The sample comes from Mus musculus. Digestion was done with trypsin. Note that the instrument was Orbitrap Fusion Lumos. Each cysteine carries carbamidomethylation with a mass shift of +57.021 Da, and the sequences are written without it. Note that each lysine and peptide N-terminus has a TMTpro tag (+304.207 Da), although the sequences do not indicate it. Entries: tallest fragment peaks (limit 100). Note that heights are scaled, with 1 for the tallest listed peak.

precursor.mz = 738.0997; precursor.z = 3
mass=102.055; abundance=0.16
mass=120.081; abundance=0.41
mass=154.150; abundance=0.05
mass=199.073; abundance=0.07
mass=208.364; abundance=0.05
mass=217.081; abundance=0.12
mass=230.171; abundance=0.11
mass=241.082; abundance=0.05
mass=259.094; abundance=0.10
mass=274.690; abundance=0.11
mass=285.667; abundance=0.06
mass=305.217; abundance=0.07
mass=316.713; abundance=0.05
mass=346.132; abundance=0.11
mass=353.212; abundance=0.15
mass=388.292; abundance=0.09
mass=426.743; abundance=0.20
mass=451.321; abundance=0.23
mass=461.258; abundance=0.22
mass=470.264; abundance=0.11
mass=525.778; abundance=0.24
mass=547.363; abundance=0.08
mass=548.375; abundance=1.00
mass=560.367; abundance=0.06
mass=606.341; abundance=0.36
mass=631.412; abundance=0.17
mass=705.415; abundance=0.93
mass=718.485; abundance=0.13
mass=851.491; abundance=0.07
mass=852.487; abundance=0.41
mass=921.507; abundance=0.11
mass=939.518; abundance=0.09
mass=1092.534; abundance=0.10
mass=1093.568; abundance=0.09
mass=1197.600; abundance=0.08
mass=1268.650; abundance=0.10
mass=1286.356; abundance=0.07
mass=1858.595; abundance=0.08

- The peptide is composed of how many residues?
  The peptide is 15 residues long.

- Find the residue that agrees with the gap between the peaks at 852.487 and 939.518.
  Subtraction gives 87.031, which matches the residue mass of serine (S) (87.032).

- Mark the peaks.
  * 451.321 = y1
* 548.375 = y2
* 274.690 = y2(2+)
* 718.485 = y4
* 606.341 = b3
* 705.415 = b4
* 852.487 = b5
* 939.518 = b6
* 1197.600 = b8
* 1268.650 = b9
* 921.507 = b6-H2O
* 199.073 = internal SE-H2O
* 217.081 = internal SE
* 241.082 = internal EE-H2O
* 259.094 = internal EE
* 102.055 = imm(E)
* 120.081 = imm(F)
* 305.217 = cleaved tag

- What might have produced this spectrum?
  {"TEAVFSEEALIGIPK": "confident, 99%"}

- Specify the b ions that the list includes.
  b3, b4, b5, b6, b8 and b9.